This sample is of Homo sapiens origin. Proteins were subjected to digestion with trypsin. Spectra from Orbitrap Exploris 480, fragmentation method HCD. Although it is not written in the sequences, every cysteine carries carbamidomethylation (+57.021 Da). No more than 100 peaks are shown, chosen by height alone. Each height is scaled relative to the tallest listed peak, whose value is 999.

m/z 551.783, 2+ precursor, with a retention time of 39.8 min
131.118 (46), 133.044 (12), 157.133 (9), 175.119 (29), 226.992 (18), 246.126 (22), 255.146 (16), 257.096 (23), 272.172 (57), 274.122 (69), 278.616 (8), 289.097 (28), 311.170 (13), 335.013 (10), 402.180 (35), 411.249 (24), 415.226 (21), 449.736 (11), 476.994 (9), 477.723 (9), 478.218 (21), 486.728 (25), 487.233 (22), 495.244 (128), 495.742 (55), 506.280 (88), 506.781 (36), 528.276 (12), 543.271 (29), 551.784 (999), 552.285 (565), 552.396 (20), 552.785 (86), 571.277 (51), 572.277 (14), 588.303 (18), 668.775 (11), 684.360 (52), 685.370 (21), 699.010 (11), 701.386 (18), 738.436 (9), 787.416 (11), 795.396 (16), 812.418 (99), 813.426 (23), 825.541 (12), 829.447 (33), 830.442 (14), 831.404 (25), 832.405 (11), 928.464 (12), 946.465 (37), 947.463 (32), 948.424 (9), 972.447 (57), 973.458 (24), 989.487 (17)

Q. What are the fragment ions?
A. 551.784: prec²⁺ | 552.285: prec²⁺ iso1 | 495.244: y7²⁺ | 812.418: y6-NH3 | 552.785: prec²⁺ iso2 | 274.122: b2 | 272.172: y2 | 972.447: y7-NH3 | 495.742: y7²⁺ iso1 | 684.360: y5-NH3 | 571.277: y4-NH3 | 402.180: b3 | 829.447: y6 | 543.271: prec-NH3²⁺ | 175.119: y1 | 289.097: CQ internal | 486.728: y7-NH3²⁺ | 831.404: b6 | 411.249: y3-NH3 | 973.458: y7-NH3 iso1 | 813.426: y6-NH3 iso1 | 246.126: a2 | 487.233: y7-NH3²⁺ iso1 | 415.226: y6²⁺ | 701.386: y5 | 588.303: y4 | 989.487: y7 | 255.146: y2-NH3 | 572.277: y4-NH3 iso1 | 133.044: immonium C(cam) | 928.464: b7 | 832.405: b6 iso1

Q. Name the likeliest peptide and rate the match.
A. ICQICRPR
Match confidence: secure, 99%
Alternatives: none close

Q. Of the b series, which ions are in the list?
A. b2, b3, b6 and b7.

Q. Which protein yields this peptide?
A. Histone acetyltransferase KAT6A (KAT6A, Q92794), residues 306 to 313.

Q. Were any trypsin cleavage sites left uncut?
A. The peptide contains none.